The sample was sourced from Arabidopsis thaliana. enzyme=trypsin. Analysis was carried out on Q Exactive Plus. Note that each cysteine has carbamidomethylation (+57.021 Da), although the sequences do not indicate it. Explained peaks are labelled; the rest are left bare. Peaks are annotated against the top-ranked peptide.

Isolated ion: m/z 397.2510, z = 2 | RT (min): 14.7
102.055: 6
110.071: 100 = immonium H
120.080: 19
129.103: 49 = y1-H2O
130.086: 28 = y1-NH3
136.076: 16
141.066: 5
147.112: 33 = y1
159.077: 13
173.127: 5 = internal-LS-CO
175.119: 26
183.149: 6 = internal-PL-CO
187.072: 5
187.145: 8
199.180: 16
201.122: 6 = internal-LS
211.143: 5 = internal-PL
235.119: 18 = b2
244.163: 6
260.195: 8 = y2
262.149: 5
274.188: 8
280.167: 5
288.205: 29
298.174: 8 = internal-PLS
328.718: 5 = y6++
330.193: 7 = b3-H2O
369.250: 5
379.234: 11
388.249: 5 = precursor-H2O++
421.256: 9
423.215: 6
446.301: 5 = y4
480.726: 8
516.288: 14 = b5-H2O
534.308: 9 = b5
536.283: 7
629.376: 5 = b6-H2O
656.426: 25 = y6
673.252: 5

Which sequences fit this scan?
HPLSVIK (secure, 99%)

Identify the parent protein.
Fasciclin-like arabinogalactan protein 8 (FLA8, O22126), residues 77 to 83; the same sequence is also encoded elsewhere (other genes: 1).

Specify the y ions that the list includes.
y1, y2, y4 and y6.

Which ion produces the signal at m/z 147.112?
The ion y1 accounts for m/z 147.112: the last residue (K), charge 1+.